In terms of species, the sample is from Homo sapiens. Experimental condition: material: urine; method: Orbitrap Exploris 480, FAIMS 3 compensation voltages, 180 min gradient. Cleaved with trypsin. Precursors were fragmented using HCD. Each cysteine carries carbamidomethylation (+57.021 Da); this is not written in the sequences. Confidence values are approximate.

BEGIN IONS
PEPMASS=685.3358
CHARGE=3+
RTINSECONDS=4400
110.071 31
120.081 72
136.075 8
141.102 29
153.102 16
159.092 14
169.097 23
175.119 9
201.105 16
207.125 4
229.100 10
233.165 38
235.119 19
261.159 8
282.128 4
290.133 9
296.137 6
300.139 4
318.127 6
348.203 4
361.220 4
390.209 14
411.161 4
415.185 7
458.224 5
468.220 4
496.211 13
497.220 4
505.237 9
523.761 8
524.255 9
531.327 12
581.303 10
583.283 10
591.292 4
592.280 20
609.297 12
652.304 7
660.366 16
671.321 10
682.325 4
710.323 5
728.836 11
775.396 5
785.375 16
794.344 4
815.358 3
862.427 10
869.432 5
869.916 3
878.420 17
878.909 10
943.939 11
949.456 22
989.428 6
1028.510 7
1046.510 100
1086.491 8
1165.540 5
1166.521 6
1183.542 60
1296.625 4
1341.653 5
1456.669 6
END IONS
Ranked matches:
1. APMWLNGTHPSSDEGIVSR - very likely, 90%
PTMs: none | Molecular formula: C88H136N26O29S | Error: +8.2 ppm | Matched intensity: 49% | Taxon: Homo sapiens | Observed mass: 2052.986 Da | Residues whose order the peaks leave open: A1-P2, W4-N6, G7-T8, G15-I16, V17-S18
Assignments:
imm. H 110.071
a(2) 141.102
imm. W 159.092
b(2) 169.097
y(1) 175.119
int PM-CO 201.105
int HP-CO 207.125
int PM 229.100
int HP 235.119
b(3)-H2O 282.128
int MW-CO 290.133
int GTH 296.137
b(3) 300.139
int MW 318.127
y(3) 361.220
int DEGI 415.185
y(10)^2+ 523.761
y(5) 531.327
y(11)-H2O^2+ 583.283
y(11)^2+ 592.280
y(6) 660.366
y(13)^2+ 671.321
y(7) 775.396
y(8) 862.427
y(9) 949.456
y(10)-H2O 1028.510
y(10) 1046.510
y(13) 1341.653